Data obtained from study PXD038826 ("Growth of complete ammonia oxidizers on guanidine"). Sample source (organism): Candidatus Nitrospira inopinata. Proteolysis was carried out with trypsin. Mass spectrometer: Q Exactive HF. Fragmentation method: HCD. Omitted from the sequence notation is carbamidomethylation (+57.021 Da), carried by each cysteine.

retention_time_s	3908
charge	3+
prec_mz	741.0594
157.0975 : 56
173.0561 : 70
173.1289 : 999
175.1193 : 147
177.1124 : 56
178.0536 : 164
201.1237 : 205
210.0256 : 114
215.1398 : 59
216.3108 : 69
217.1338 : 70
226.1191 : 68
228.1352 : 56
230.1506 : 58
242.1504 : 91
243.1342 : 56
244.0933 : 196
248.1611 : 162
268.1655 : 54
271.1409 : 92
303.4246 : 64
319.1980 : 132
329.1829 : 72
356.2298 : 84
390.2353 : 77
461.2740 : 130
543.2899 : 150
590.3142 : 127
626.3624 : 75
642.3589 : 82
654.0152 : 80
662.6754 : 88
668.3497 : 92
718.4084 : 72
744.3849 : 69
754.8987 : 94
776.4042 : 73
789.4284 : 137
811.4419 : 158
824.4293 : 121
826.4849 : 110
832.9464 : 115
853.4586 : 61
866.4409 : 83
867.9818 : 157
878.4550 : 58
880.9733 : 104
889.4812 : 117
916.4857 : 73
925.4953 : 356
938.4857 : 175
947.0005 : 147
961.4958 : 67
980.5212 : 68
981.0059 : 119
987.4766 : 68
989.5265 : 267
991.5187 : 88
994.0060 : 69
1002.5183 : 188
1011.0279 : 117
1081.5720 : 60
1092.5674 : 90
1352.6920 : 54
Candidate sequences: no peptide assigned